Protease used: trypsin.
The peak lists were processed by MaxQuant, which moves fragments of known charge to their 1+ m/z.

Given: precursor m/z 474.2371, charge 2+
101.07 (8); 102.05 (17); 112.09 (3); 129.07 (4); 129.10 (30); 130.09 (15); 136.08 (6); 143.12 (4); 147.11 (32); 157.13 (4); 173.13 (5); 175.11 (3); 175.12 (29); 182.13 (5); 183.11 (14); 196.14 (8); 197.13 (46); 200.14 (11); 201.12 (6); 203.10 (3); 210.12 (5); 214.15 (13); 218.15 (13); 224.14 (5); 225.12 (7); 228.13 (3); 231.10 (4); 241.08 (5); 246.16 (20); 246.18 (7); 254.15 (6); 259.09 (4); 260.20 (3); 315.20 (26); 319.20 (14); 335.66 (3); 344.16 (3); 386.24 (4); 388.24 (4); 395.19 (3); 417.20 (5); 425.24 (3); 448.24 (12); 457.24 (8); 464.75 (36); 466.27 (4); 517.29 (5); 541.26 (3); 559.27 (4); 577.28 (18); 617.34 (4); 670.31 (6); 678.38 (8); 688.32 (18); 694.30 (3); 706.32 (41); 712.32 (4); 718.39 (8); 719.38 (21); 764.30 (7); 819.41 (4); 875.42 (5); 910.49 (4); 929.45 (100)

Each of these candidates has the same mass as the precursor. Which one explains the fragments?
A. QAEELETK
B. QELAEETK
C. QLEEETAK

QLEEETAK (C).

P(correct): 99%
Fragment ions: 101.07 is a1; 102.05 is E immonium; 129.10 is y1-H2O; 130.09 is y1-NH3; 147.11 is y1; 200.14 is y2-H2O; 201.12 is y2-NH3; 214.15 is a2; 218.15 is y2; 224.14 is b2-H2O; 225.12 is b2-NH3; 319.20 is y3; 448.24 is y4; 559.27 is y5-H2O; 577.28 is y5; 688.32 is y6-H2O; 706.32 is y6; 819.41 is y7